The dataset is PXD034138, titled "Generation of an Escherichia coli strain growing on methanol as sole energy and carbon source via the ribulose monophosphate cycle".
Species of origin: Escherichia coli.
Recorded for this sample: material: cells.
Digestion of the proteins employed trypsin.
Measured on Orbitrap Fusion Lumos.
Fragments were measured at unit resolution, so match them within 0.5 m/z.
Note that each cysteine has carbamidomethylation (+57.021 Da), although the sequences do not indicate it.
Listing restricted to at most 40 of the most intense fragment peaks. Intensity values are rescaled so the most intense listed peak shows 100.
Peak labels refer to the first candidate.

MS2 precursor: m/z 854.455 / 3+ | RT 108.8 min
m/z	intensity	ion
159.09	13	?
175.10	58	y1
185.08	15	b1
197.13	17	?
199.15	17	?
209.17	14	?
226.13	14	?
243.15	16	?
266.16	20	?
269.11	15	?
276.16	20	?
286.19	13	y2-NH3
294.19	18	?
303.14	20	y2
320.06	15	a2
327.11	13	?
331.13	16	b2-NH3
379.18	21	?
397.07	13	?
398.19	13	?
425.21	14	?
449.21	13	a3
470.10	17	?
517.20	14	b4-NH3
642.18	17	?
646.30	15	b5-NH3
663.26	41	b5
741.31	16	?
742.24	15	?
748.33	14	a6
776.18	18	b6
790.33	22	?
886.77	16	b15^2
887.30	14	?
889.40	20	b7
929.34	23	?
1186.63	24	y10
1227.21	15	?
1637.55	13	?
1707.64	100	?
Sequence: [Formyl]-RYEGEIIQSDRPGENILLFKR
Estimated probability: 0.85
Could also be: another sequence or form, 0.15
Modifications: formylation on the N-terminus | Formula: C113H181N33O35 | Theoretical neutral mass: 2560.3398 Da | Intensity explained: 39% | Bonds covered: 8 of 20 | Protein match: Lactaldehyde dehydrogenase (aldA, P25553) | Protein's organism: Escherichia coli | Neutral mass: 2560.343 Da | Order not fixed by the main ion series: Y2-E5, Q8-R11, P12-N15, I16-F19